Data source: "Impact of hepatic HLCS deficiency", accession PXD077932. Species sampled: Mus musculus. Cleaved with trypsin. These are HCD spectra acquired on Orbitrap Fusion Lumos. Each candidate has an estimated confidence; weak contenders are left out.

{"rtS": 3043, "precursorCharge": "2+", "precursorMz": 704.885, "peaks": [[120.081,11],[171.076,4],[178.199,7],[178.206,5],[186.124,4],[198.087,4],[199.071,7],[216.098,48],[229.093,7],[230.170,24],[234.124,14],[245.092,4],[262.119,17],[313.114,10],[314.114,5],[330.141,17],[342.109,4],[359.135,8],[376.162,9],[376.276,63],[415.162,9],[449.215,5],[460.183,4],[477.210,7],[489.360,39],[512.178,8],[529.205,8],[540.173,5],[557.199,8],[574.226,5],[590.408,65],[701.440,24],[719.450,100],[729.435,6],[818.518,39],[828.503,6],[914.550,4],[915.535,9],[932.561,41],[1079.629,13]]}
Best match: TNNFNVETLK(tmt), high, 99%
PTMs: a TMT 6/10/11-plex tag on K10; Explained intensity: 86%; Bonds covered: 8 of 9; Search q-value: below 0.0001; Observed mass: 1407.755 Da; Order taken from the database: T1-N2
Assignments: imm(F) = 120.081 | b2-H2O = 198.087 | b2-NH3 = 199.071 | b2 = 216.098 | int(NN) = 229.093 | intact tag = 230.170 | int(NF-CO) = 234.124 | int(NF) = 262.119 | b3-NH3 = 313.114 | b3 = 330.141 | int(NNF) = 376.162 | y1 = 376.276 | a4 = 449.215 | b4-NH3 = 460.183 | b4 = 477.210 | y2 = 489.360 | b5-NH3 = 574.226 | y3 = 590.408 | y4-H2O = 701.440 | y4 = 719.450 | y5 = 818.518 | y6-H2O = 914.550 | y6-NH3 = 915.535 | y6 = 932.561 | y7 = 1079.629